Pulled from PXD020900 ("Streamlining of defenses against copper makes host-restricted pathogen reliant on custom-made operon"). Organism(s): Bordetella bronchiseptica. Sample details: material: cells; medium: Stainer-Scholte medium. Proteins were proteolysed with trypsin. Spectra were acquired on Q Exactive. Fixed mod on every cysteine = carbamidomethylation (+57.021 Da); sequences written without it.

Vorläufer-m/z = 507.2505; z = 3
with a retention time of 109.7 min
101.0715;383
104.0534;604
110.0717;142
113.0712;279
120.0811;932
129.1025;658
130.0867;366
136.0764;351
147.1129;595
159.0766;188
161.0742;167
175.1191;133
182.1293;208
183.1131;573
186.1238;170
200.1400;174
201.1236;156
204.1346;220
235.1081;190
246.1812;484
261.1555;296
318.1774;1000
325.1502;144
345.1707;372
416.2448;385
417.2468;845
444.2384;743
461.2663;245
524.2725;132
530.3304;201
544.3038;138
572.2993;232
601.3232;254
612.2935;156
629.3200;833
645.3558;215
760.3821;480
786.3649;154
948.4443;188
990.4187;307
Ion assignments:
* 147.1129 = y1
* 204.1346 = y2
* 261.1555 = y3
* 318.1774 = y4
* 417.2468 = y5
* 530.3304 = y6
* 645.3558 = y7
* 760.3821 = y8
* 948.4443 = y10
* 345.1707 = b3
* 444.2384 = b4
* 572.2993 = b5
* 629.3200 = b6
* 990.4187 = b9
* 129.1025 = y1-H2O
* 130.0867 = y1-NH3
* 186.1238 = y2-H2O
* 612.2935 = b6-NH3
* 416.2448 = a4
* 544.3038 = a5
* 601.3232 = a6
* 101.0715 = immonium Q
* 104.0534 = immonium M
Peptide call: RGMVQGMDDIVGGGK
Match confidence: very high, 99%
Modifications: none
Chemical formula: C61H106N20O21S2
Monoisotopic mass: 1518.7283 Da
Error: +0.9 ppm
Share of listed intensity explained: 67%
Bond coverage: 12 of 14
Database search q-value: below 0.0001
Protein match: Elongation factor G 1 (fusA1, Q7WRC7)
Species: Bordetella bronchiseptica
Neutral mass: 1518.730 Da